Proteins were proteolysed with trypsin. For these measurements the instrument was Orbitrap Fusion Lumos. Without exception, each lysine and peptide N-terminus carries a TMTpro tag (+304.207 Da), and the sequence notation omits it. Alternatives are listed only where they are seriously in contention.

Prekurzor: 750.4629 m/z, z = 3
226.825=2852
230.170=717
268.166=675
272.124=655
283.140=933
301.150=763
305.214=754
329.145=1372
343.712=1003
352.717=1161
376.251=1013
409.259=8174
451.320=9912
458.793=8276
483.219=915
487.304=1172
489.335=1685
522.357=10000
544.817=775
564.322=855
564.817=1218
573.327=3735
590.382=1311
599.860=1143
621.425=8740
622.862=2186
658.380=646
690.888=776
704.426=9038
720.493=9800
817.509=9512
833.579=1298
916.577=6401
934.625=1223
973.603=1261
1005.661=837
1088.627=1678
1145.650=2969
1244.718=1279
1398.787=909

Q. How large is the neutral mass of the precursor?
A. 2248.367 Da, obtained as 3 × (m/z − 1.00728).

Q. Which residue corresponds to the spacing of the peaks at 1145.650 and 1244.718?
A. The gap equals 99.068 and corresponds to valine (V), which has a residue mass of 99.068.

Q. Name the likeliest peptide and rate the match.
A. ALTNLVGN[+0.9840]GVATIVVAK (99%)

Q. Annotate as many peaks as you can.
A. 451.320 y1+ +K, 522.357 y2+ +A, 621.425 y3+ +V, 720.493 y4+ +V, 833.579 y5+ +I, 934.625 y6+ +T, 1005.661 y7+ +A, 376.251 b1+ +A, 489.335 b2+ +L, 590.382 b3+ +T, 704.426 b4+ +N, 817.509 b5+ +L, 916.577 b6+ +V, 973.603 b7+ +G, 1088.627 b8+ +N[+0.9840], 1145.650 b9+ +G, 1244.718 b10+ +V, 1398.787 b12-H2O+, 272.124 int. VGN[+0.9840], 329.145 int. VGN[+0.9840]G, 305.214 whole tag

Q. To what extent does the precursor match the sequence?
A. The calculated m/z is 750.4623, so the error is +0.8 ppm.

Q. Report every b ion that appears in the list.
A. b1, b2, b3, b4, b5, b6, b7, b8, b9 and b10.

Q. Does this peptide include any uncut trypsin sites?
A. Count: 0.